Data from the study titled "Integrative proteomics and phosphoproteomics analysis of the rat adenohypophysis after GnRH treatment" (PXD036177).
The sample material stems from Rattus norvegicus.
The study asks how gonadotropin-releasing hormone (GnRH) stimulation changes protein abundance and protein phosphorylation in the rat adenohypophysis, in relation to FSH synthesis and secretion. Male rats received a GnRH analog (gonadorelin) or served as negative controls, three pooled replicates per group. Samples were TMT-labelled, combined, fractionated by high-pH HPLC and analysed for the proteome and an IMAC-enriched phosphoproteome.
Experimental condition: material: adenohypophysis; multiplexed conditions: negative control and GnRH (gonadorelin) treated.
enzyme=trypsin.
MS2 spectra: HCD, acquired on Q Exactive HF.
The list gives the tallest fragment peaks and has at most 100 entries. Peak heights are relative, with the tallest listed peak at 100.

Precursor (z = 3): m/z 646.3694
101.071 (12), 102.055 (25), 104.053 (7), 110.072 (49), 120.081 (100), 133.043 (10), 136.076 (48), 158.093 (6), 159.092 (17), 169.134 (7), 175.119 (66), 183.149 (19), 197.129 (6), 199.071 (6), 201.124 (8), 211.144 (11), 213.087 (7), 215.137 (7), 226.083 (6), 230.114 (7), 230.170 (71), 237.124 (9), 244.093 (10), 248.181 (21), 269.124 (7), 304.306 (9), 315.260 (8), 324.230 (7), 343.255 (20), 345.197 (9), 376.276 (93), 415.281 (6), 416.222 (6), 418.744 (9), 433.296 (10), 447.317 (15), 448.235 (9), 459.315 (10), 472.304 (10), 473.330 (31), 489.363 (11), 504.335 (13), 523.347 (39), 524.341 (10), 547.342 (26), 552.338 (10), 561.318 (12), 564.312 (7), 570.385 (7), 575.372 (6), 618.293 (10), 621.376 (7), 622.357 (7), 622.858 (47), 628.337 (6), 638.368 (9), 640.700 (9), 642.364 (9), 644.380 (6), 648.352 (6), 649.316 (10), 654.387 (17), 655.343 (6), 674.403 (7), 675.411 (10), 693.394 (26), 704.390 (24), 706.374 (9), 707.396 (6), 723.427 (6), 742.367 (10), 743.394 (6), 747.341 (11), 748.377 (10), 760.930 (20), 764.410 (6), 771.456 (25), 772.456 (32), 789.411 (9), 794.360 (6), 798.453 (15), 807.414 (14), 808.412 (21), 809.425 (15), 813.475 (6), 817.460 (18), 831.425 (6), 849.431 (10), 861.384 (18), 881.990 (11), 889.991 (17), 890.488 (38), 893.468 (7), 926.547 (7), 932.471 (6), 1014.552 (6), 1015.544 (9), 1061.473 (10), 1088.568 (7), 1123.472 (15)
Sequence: [+229.1629]-LK[+229.1629]ENWDYLLER
Conf.: 99%
Alternatives: nothing close
Modified residues: a TMT 6/10/11-plex tag on the N-terminus and a TMT 6/10/11-plex tag on K2
Monoisotopic mass: 1936.0824 Da
Observed mass: 1936.086 Da
Residues the ladder does not order: K2-E3, L9-E10
Annotated peaks: 102.055 (imm. E); 136.076 (imm. Y); 158.093 (y1-NH3); 159.092 (imm. W); 175.119 (y1); 230.170 (whole tag); 315.260 (a1); 343.255 (b1); 415.281 (b3²⁺); 472.304 (b4²⁺); 622.858 (b6²⁺); 640.700 (precursor-NH3³⁺); 693.394 (y5); 704.390 (b7²⁺); 760.930 (b8²⁺); 789.411 (y10-NH3²⁺); 808.412 (y6); 881.990 (b10²⁺)